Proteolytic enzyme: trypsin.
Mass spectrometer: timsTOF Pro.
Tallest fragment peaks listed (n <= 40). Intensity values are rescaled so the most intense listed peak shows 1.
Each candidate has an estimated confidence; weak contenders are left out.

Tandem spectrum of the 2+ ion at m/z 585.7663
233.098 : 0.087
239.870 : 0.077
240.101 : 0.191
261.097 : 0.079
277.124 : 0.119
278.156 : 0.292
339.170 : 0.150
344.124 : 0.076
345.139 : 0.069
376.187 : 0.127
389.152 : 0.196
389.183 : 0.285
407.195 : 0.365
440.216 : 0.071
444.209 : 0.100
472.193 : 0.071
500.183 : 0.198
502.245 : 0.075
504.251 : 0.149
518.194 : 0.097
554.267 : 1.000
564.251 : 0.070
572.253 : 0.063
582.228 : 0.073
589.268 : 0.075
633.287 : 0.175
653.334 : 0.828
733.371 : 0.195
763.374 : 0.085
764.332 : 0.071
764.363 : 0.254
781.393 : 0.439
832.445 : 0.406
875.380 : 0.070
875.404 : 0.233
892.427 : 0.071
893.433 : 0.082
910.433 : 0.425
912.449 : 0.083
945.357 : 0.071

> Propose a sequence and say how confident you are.
EMEQVFEMK - confident, 99%

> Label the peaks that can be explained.
278.156 y(2); 407.195 y(3); 554.267 y(4); 653.334 y(5); 781.393 y(6); 910.433 y(7); 518.194 b(4); 764.332 b(6); 389.183 y(3)-18; 764.363 y(6)-17; 892.427 y(7)-18; 500.183 b(4)-18; 233.098 a(2); 376.187 int VFE; 389.152 int MEQ